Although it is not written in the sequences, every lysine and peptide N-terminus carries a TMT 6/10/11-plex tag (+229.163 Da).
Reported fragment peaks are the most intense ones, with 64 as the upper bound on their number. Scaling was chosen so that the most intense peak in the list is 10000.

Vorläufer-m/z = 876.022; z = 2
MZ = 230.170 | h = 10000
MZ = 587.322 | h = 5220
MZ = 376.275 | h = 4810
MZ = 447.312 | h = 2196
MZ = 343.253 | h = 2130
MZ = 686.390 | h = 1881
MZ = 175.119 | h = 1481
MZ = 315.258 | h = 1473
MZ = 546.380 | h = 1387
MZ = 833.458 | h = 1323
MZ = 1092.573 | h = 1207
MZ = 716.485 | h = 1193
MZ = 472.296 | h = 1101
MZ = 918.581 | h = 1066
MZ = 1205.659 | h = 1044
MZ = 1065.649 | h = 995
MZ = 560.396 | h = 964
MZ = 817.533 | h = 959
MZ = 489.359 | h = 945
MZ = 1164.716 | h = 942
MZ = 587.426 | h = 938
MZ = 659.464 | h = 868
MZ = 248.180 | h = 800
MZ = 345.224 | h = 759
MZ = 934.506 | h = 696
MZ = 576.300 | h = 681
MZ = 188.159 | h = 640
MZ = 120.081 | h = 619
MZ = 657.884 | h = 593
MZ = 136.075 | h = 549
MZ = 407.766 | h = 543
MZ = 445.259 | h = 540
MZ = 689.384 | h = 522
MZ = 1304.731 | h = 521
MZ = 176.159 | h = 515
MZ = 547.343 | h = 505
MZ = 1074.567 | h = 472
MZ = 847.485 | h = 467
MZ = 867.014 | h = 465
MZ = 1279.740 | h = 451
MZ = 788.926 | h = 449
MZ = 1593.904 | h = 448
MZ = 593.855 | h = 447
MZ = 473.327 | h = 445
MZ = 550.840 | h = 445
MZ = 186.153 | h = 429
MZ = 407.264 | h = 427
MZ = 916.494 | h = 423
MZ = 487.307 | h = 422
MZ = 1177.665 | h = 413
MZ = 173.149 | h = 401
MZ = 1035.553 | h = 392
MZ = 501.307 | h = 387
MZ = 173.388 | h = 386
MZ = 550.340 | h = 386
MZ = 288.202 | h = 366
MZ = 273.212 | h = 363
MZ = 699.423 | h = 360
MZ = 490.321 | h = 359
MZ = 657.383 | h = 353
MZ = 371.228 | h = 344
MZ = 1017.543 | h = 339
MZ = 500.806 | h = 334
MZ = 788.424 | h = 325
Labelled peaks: 376.28 y1+, 447.31 y2+, 546.38 y3+, 659.46 y4+, 716.49 y5+, 817.53 y6+, 918.58 y7+, 1065.65 y8+, 1164.72 y9+, 1279.74 y10+, 343.25 b1+, 472.30 b2+, 587.32 b3+, 686.39 b4+, 833.46 b5+, 934.51 b6+, 1035.55 b7+, 1092.57 b8+, 1205.66 b9+, 1304.73 b10+, 916.49 b6-H2O+, 1017.54 b7-H2O+, 1074.57 b8-H2O+, 315.26 a1+, 1177.67 a9+, 867.01 parent-H2O++, 371.23 internal TGIV, 120.08 imm F, 230.17 tag ion
Matches:
1. LEDVFTTGIVAK (99%)
Calculated mass: 1750.0282 Da; Intensity explained: 70%; Bonds covered: 11 of 11; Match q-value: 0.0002; Protein: LD29807p (GalT4, Q9VLS8); Residues: 521-532; Species: Drosophila melanogaster; Neutral mass: 1750.029 Da; Stretches of unproven order: none

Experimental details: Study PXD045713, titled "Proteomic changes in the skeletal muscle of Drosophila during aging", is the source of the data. Organism(s): Drosophila melanogaster. Experimental condition: run type: fraction series; strain: w1118; material: thorax (skeletal muscle), male; mixed conditions: age 1 week and 8 weeks; fraction: 1. The digesting enzyme was trypsin. Which instrument and fragmentation? Orbitrap Fusion and HCD.